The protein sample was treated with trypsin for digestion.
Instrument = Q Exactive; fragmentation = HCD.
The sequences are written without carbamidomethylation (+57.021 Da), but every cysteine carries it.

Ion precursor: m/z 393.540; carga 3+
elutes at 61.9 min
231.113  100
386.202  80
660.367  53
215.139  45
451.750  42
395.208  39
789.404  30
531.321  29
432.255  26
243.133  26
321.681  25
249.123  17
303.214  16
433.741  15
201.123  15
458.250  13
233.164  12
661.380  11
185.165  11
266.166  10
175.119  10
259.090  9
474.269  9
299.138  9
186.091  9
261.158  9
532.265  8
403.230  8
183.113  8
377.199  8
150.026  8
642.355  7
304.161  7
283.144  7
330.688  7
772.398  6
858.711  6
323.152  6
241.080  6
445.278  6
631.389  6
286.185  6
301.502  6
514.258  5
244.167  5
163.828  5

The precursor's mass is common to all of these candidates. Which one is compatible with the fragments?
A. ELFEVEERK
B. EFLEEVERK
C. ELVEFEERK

EFLEEVERK, listed as B. Matched b and y ions per candidate: 7 for A, 9 for B and 3 for C.

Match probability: 0.99
Fragment matches: 215.139: int. LE-CO, 233.164: int. FL-CO, 241.080: int. EE-H2O, 243.133: int. LE, 249.123: a2, 259.090: int. EE, 261.158: int. FL, 266.166: y4++, 286.185: y2-NH3, 301.502: y7+++, 303.214: y2, 321.681: y5-H2O++, 330.688: y5++, 386.202: y6-H2O++, 395.208: y6++, 432.255: y3, 451.750: y7++, 514.258: int. EVER, 531.321: y4, 642.355: y5-H2O, 660.367: y5, 789.404: y6